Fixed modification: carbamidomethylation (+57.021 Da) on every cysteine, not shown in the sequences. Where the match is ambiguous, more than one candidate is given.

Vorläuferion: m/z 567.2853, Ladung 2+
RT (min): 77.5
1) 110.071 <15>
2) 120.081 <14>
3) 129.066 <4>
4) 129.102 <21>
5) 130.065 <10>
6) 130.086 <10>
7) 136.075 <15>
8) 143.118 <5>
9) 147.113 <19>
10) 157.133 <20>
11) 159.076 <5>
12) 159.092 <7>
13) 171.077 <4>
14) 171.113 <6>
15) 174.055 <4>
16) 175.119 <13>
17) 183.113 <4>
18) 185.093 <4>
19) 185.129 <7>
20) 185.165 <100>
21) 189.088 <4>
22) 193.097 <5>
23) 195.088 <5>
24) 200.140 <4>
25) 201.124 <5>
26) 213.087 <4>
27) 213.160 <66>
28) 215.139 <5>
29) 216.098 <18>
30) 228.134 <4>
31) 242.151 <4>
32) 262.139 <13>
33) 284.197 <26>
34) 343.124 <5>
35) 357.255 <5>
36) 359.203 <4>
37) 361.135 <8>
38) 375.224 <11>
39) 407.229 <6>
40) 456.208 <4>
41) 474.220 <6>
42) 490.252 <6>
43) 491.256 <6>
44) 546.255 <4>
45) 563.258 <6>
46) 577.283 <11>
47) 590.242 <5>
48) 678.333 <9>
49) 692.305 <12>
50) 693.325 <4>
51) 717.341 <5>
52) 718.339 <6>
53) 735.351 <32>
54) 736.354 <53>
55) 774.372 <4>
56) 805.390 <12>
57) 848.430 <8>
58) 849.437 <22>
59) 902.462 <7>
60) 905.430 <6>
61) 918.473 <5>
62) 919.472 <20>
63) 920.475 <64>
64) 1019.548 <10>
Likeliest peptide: TNLLQ[+0.9840]VCER
How sure: 80%
Alternatives: other (confidence 20%)
Observed mass: 1132.556 Da
Identified fragments:
* 216.098 = b2
* 175.119 = y1
* 692.305 = y5
* 805.390 = y6
* 563.258 = y4
* 918.473 = y7

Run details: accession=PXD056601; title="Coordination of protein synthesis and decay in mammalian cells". The sample material stems from Mus musculus. The digesting enzyme was trypsin. Instrument and fragmentation method: Orbitrap Exploris 480, HCD.